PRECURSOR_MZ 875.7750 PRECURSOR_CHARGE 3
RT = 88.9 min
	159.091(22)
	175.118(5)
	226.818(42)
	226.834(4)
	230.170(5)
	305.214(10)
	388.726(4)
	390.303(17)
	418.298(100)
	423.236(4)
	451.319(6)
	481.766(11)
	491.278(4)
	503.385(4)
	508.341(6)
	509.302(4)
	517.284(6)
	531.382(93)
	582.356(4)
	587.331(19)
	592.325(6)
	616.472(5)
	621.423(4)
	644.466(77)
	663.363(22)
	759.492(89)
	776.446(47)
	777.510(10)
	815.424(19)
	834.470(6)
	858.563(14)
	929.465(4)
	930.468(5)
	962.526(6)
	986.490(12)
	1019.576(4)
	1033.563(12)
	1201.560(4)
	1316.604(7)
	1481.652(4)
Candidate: [TMTpro]-ADTALWALYDSQGNPMPLMAR
Reliability: 99%
Molecular formula: C110[13C]7H182N28[15N]2O34S2
Calculated monoisotopic mass: 2624.3052 Da
Mass error: -0.8 ppm
Cleavages seen: 12 of 20
Neutral mass: 2624.303 Da
Residues the ladder does not order: A1-D2, L8-Y9, D10-Q12, P15-M16, P17-A20
Fragment matches: 159.091 immonium W | 175.118 y1 | 305.214 tag ion | 491.278 b2 | 587.331 y5 | 592.325 b3 | 663.363 b4 | 776.446 b5 | 815.424 y7 | 929.465 y8 | 930.468 y8 isotope | 962.526 b6 | 986.490 y9 | 1033.563 b7 | 1316.604 y12

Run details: The proteins underwent trypsin digestion. The spectra were recorded on Orbitrap Fusion Lumos.